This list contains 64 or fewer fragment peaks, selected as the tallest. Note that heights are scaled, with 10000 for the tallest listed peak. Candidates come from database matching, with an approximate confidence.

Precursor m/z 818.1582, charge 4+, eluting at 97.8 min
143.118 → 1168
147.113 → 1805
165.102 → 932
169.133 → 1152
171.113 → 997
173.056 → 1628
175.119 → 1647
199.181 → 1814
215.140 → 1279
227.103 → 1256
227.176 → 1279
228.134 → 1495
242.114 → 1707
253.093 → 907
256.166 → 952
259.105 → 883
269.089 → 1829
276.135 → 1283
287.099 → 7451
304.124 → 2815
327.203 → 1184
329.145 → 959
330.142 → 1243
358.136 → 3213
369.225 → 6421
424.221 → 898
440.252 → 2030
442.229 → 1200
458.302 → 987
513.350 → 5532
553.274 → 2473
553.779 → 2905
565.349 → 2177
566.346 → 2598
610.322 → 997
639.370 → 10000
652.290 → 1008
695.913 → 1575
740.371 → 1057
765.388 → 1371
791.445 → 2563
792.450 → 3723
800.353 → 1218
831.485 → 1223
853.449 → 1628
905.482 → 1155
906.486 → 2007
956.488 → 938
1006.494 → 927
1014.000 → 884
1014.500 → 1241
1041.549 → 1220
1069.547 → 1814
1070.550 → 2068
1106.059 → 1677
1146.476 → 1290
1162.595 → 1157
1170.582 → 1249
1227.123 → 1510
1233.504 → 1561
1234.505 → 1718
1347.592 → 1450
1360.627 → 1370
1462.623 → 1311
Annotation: y1 +R = 175.119, y4 +KPL = 513.350, y11++ = 639.370, y12++ +L = 695.913, y14++ +C(gsh)I = 956.488, y15++ +D = 1014.000, y16++ +L = 1070.550, y17++ +A = 1106.059, y18++ +E = 1170.582, y19++ +L = 1227.123, b2 +DG = 173.056, b3 +N = 287.099, b4 +A = 358.136, b3-H2O = 269.089, a3 = 259.105, a4 = 330.142, int. PTDK = 442.229, y15++ M+1 = 1014.500
Best candidate: DGNASGTTLLEALDC(gsh)ILPPTRPTDKPLR (prob. 40%)

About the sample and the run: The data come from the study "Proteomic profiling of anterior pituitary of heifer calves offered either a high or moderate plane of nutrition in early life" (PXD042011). The material is from Bos taurus. Sample details: material: anterior pituitary; time: 21 weeks of age. The proteins had been digested by trypsin. Spectra were recorded on Q Exactive HF using HCD fragmentation.